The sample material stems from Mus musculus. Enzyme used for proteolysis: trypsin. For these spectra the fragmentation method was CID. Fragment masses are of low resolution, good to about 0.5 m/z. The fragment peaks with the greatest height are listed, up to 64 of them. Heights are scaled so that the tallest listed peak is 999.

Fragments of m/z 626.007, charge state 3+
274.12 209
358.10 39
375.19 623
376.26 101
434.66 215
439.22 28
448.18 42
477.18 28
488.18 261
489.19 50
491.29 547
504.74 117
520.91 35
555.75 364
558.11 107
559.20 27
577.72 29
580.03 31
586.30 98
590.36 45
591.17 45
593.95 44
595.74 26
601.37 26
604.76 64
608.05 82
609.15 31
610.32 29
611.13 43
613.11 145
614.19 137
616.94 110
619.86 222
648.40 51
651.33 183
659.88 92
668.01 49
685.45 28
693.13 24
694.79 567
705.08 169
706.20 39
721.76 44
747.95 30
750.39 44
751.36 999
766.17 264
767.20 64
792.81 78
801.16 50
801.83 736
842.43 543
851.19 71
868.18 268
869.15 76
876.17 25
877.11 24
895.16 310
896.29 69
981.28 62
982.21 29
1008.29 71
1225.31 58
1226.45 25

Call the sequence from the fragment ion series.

The 3+ precursor at m/z 626.007 corresponds to a neutral mass of 1874.999 Da.

y series from the C-terminal end, starting value H2O + H+ (19.018):
y2 274.12: +255.10 = perhaps R + V (order unknown)
y3 375.19: +101.07 = T
y4 488.18: +112.99 = L/I
y6 766.17: +277.99 = perhaps D + Y, or F + M, or M + M(+15.99) (order unknown)
y7 895.16: +128.99 = E
y8 1008.29: +113.13 = L/I
Spacing between the final y ion and MH+: 867.72 = residues left unassigned

b series | from N-terminus | start H+ (1.007):
b1 358.10: +357.09 = Q with the terminal +229.16
b3 558.11: +200.01 = perhaps A + E, or L/I + S, or T + V (order unknown)
b4 705.08: +146.97 = F
b5 868.18: +163.10 = Y
b6 981.28: +113.10 = L/I
b8 1225.31: +244.03 = perhaps D + E, or F + P, or L/I + M, or M(+15.99) + P (order unknown)

b 1225.31 plus y 766.17 differs from the neutral mass plus two protons by 114.47 = D
b 1225.31 plus y 488.18 differs from the neutral mass plus two protons by 163.52 = Y

From these steps alone: (tmt)-Q[200.01 Da]FYLEDYLT[255.10 Da]. Read L as L or I.

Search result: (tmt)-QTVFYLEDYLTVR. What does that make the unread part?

The gap of 200.01 is TV, calculated 200.116.
The gap of 255.10 is VR, calculated 255.170.
Whole peptide: calculated 1874.998 Da, measured 1874.999.

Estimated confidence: confident, 99%
Ions assigned:
ion	m/z
y2	274.12
b1	358.10
y3	375.19
y3 13C	376.26
b5(2+)	434.66
y7(2+)	448.18
y4	488.18
y4 13C	489.19
b6(2+)	491.29
y8(2+)	504.74
b7(2+)	555.75
b3	558.11
b3 13C	559.20
y9(2+)	586.30
b8(2+)	613.11
precursor-H2O(3+)	619.86
y5 or y10-NH3(2+)	651.33
y10(2+)	659.88
b9(2+)	694.79
b4	705.08
b4 13C	706.20
b10(2+)	751.36
y6	766.17
y6 13C	767.20
b11(2+)	801.83
b12-H2O(2+)	842.43
b5	868.18
b5 13C	869.15
y7	895.16
y7 13C	896.29
b6	981.28
b6 13C	982.21
y8	1008.29
b8	1225.31
b8 13C	1226.45